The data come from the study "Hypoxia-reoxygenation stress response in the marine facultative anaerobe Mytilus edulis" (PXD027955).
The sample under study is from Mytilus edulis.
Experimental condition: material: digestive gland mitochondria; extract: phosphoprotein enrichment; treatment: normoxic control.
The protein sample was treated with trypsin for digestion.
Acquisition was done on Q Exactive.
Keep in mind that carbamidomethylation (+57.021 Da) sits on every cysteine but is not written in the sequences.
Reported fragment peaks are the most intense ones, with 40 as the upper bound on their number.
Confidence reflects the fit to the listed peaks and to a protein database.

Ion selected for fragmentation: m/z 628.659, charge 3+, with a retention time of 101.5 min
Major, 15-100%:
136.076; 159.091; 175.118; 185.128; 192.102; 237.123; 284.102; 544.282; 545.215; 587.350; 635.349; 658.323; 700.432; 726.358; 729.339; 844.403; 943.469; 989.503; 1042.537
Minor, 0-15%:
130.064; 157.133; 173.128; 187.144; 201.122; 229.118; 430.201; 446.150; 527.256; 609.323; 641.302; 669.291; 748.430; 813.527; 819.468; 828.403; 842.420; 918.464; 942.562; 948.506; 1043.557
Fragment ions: 175.118: y1; 544.282: y5; 658.323: y6; 844.403: y7; 943.469: y8; 1042.537: y9; 185.128: b2; 729.339: b8; 842.420: b9; 430.201: y4-NH3; 527.256: y5-NH3; 641.302: y6-NH3; 157.133: a2; 201.122: internal DI-CO; 229.118: internal DI; 159.091: imm W
Shortlist:
- IAVGSDADIVVWNPNASR | 0.90
Modified residues: none; Monoisotopic mass: 1882.9537 Da; Bond coverage: 8 of 17; Measured neutral mass: 1882.955 Da; Residues the ladder does not order: I1-A2, V3-D8, P14-S17